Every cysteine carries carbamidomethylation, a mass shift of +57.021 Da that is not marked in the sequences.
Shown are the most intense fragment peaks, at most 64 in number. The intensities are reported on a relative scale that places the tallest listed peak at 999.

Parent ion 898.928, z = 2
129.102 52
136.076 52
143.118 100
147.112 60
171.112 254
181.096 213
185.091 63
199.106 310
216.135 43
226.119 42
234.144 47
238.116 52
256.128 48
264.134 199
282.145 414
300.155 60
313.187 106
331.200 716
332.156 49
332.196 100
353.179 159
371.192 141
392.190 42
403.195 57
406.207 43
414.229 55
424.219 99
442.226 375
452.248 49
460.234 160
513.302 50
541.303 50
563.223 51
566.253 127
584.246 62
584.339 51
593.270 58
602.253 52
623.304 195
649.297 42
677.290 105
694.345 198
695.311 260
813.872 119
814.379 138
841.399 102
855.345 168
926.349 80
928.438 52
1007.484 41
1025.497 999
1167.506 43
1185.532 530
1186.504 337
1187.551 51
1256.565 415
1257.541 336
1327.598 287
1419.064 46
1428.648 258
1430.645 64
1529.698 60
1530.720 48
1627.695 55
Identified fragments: 147.112 y1 +K; 234.144 y2 +S; 331.200 y3 +P; 460.234 y4 +E; 623.304 y5 +Y; 694.345 y6 +A; 841.399 y7 +F; 928.438 y8 +S; 1025.497 y9 +P; 1185.532 y10 +C; 593.270 y10++; 1256.565 y11 +A; 1327.598 y12 +A; 1428.648 y13 +T; 1529.698 y14 +T; 813.872 y15++ +P; 171.112 b2 +GL; 541.303 b6; 129.102 y1-H2O; 216.135 y2-H2O; 313.187 y3-H2O; 442.226 y4-H2O; 1007.484 y9-H2O; 1167.506 y10-H2O; 452.248 b5-H2O; 143.118 a2; 513.302 a6; 181.096 int. PT-H2O; 185.091 int. PS; 199.106 int. PT; 282.145 int. PTT-H2O; 300.155 int. PTT; 371.192 int. PTTA; 403.195 int. PSFA; 136.076 imm(Y); 814.379 y15++ M+1
Peptide: GLPTTAACPSFAYEPSK
Reliability: confident
Modified residues: only the fixed ones
Calculated mass: 1795.8451 Da
Bonds covered: 15 of 16
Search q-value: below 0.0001
From protein: Urea amidolyase (DUR1,2, P32528)
Measured neutral mass: 1795.841 Da

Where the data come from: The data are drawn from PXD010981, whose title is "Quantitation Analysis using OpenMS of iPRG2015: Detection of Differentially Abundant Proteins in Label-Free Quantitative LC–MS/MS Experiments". The sample under study is from Saccharomyces cerevisiae. The sample: strain: S288c (ATCC 204508); material: tryptic digest of whole cells with spiked-in protein digests; spike-in mixture: sample 1. Digested with trypsin. Run on Q Exactive, fragmented with HCD.